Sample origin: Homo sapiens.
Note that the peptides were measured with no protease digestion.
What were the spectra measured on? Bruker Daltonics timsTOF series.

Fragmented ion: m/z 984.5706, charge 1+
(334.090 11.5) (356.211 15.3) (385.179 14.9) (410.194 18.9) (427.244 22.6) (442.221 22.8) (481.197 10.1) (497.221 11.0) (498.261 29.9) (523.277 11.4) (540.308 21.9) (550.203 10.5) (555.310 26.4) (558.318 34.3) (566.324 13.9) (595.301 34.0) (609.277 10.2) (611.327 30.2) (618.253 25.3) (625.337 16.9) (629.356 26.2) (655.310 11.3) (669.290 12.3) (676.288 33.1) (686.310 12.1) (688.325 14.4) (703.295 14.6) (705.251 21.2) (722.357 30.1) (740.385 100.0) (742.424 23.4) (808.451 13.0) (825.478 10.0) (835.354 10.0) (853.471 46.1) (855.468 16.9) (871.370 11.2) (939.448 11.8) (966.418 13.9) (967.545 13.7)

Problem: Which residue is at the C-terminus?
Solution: Leucine or isoleucine, symbol L/I.

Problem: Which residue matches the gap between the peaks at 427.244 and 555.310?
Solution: The residue matching the gap of 128.066 is glutamine (Q), residue mass 128.059.

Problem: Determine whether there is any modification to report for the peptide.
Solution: The answer is no.

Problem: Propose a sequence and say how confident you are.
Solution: {"LEIAQGQIL": "good, 90%", "ILEAAGGQII": "speculative, 10%"}

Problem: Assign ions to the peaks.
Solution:
* 740.39 = b7
* 853.47 = b8
* 558.32 = y5
* 595.30 = b6-NH3
* 722.36 = b7-H2O
* 555.31 = b5
* 629.36 = y6
* 742.42 = y7
* 442.22 = internal-EIAQ
* 427.24 = b4
* 356.21 = b3
* 385.18 = internal-AQGQ
* 967.55 = p-NH3
* 825.48 = a8

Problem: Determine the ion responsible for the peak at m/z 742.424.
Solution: For m/z 742.424, the assignment is y7: the last 7 residues (IAQGQIL), charge 1+.